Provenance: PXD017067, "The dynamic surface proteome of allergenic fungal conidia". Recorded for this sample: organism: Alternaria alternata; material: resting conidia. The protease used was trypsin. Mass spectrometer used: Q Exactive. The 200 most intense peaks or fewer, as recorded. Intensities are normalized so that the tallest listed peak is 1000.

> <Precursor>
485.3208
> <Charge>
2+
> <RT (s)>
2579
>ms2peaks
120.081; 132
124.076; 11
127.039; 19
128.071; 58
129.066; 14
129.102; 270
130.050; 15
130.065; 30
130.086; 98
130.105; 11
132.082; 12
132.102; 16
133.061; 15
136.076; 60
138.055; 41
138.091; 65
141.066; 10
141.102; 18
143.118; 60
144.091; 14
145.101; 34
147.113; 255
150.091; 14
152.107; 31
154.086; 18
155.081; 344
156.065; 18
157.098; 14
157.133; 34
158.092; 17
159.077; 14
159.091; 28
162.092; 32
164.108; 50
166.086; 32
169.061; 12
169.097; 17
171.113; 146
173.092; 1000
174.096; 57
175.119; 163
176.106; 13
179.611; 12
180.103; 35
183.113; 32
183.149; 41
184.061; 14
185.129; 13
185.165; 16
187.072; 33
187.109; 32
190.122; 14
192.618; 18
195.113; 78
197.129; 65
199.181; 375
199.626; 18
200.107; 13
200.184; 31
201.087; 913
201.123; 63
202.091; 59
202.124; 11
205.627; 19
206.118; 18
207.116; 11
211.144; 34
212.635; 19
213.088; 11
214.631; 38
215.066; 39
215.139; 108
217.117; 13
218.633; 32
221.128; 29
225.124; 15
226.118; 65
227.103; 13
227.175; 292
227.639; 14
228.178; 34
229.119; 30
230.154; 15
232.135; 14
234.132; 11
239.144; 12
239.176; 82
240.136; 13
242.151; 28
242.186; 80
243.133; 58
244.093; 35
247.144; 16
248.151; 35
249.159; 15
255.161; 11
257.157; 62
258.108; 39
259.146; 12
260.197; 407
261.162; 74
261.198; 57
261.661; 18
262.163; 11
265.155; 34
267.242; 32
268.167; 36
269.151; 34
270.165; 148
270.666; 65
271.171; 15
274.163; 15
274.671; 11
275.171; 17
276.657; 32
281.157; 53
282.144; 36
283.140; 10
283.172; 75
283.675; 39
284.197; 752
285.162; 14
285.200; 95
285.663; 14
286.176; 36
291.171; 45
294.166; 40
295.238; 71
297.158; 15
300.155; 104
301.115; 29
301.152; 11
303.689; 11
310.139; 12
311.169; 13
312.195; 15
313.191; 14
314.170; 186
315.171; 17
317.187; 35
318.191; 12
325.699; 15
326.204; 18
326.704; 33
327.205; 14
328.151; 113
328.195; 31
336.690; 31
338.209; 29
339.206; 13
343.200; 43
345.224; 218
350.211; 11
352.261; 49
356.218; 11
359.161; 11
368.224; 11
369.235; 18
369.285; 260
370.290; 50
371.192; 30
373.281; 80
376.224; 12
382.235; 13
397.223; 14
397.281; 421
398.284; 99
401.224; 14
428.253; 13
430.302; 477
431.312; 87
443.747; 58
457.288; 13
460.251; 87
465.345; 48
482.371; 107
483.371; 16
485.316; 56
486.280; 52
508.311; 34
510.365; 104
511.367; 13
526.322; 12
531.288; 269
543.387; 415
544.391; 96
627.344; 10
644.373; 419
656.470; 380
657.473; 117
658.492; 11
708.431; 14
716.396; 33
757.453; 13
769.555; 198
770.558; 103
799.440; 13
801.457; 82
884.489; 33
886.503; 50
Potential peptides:
1) AEILIGLLK (99%)
Modifications: none | Formula: C46H84N10O12 | Calculated monoisotopic mass: 968.6270 Da | Mass error: +0.0 ppm | Explained intensity: 46% | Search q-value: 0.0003
Peaks accounted for:
a2	173.092
b2	201.087
LIG internal	284.197
y4	430.302
ILIG internal	397.281
y5	543.387
y2	260.197
y6	656.470
y1-H2O	129.102
y1	147.113
y7	769.555
b3	314.170
y6+i	657.473
y7+i	770.558
ILIG internal+i	398.284
y1-NH3	130.086
y5+i	544.391
LIG internal+i	285.200
y2-H2O	242.186
y3	373.281
b2+i	202.091
y2+i	261.198
a2+i	174.096
a3	286.176
EIL-H2O internal	338.209
b3+i	315.171
EIL internal	356.218